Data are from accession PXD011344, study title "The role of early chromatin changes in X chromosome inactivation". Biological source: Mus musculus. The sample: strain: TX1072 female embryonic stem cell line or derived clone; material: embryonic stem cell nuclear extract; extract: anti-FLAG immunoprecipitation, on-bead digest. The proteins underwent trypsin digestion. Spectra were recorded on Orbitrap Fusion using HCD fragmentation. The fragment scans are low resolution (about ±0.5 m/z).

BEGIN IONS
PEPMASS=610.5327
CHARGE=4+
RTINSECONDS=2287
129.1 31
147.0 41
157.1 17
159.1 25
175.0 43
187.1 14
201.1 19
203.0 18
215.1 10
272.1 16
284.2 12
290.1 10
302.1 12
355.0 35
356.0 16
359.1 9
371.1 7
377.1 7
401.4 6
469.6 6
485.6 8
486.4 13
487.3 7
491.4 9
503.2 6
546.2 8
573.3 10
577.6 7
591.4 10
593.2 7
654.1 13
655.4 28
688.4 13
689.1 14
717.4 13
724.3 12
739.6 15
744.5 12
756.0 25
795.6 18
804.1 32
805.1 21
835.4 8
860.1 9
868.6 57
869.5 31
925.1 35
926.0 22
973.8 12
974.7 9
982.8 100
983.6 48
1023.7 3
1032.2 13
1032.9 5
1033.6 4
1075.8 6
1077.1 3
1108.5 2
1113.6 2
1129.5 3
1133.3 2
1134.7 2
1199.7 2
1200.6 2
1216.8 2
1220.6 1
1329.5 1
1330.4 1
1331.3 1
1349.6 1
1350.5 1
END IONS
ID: SSDSVDIEEQEEKKAEEEVMK
P(correct): 99%
Mods: none
Chemical formula: C99H163N25O44S
Calculated monoisotopic mass: 2438.1006 Da
Error: +0.4 ppm
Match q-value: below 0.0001
Protein match: Telomere-associated protein RIF1 (Rif1, Q6PR54)
Position in protein: 1562-1582
Protein's organism: Mus musculus
Residues whose order the peaks leave open: S4-V5, E12-K14, A15-K21
Fragment matches:
ion	m/z
y16(2+)	982.8
y14(2+)	868.6
b2	175.0
y1 or a2	147.0
y15(2+)	925.1
y13(2+)	804.1
y1-H2O	129.1
y16(3+)	655.4
y19(3+)	756.0
b2-H2O	157.1
b3-H2O	272.1
y12(2+)	739.6
y17(3+) or b18(3+)	688.4
y18(3+)	717.4
y17(2+) or b18(2+)	1032.2
b6	591.4
b3	290.1
b6-H2O or y14-H2O(3+)	573.3
b4-H2O or y3-H2O	359.1
b10(2+) or y9(2+)	546.2
y7	835.4
y18(2+)	1075.8
y10	1220.6
y11	1349.6
y11 13C	1350.5